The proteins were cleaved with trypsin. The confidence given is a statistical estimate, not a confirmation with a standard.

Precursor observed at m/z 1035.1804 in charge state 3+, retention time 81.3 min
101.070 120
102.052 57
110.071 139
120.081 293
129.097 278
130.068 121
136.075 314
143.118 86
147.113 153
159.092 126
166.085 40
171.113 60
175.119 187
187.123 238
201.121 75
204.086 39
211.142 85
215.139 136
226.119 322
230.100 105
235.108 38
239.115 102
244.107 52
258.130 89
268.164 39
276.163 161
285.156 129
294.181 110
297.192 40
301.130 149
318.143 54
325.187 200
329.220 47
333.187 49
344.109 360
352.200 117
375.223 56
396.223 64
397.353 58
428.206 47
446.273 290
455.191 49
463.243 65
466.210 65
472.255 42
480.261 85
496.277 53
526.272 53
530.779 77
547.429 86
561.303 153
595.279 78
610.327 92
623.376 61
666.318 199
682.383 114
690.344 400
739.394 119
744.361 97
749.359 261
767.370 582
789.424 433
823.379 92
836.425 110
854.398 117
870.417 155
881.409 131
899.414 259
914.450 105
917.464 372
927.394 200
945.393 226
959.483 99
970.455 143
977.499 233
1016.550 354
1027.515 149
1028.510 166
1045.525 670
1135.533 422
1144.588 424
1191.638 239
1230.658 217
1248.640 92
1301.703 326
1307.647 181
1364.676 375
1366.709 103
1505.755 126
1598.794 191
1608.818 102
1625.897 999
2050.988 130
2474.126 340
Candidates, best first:
  THLQDATPLTLGQEFSGYVQQVEN[+0.9840]GITR (prob. 99%)
Chemical formula: C135H211N37O47
Calculated mass: 3102.5258 Da
Precursor mass error: -2.1 ppm
Intensity explained: 50%
Measured neutral mass: 3102.519 Da
Residues whose order the peaks leave open: T1-H2, P8-L9, T10-L11, Q13-E14, F15-S16, G25-I26
Interpreted peaks: Imm-Q = 101.070; Imm-H = 110.071; Imm-F = 120.081; Imm-Y = 136.075; int LG-CO = 143.118; int LG = 171.113; y1 = 175.119; int PL = 211.142; int LT = 215.139; int FS = 235.108; b2 = 239.115; y2 = 276.163; b3 = 352.200; y4 = 446.273; int FSGY = 455.191; b4 = 480.261; b10-H2O++ = 530.779; y5 = 561.303; b5 = 595.279; b6 = 666.318; y6 = 690.344; b7-H2O = 749.359; b7 = 767.370; y7 = 789.424; b16++ = 870.417; y8 = 917.464; b9-H2O = 959.483; b9 = 977.499; y9-H2O = 1027.515; y9-NH3 = 1028.510; y9 = 1045.525; y10 = 1144.588; b11 = 1191.638; b12-H2O = 1230.658; b12 = 1248.640; y11 = 1307.647; y12 = 1364.676; b14 = 1505.755; y14 = 1598.794